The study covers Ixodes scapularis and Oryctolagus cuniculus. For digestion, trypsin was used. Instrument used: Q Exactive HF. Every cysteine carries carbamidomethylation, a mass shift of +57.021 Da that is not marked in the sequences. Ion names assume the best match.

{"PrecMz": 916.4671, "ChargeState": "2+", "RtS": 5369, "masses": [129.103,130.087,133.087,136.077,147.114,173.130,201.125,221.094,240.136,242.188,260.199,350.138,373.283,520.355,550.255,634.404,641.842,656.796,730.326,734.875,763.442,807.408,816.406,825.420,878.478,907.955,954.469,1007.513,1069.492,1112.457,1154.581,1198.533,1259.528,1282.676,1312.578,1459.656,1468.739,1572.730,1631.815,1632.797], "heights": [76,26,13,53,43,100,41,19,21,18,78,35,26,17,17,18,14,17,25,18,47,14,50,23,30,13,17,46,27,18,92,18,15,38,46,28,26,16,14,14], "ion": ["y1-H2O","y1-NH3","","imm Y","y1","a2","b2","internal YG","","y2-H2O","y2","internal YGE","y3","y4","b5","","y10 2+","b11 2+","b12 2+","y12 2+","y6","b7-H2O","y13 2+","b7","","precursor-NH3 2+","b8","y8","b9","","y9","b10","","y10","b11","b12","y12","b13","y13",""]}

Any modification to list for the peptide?
None.

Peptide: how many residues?
A total of 15 residues.

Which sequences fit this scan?
SIYGEKFEDENFILK
Estimated probability: 85%
Next best: SIYGEKFEDENFLLK [15%]
The sequence fits with Ile and with Leu.

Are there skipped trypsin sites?
Missed cleavage count: 1; located after K6.

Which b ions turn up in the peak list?
b2, b5, b7, b8, b9, b10, b11, b12 and b13.

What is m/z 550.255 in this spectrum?
The identity of the m/z 550.255 peak is b5: the first 5 residues (SIYGE), charge 1+.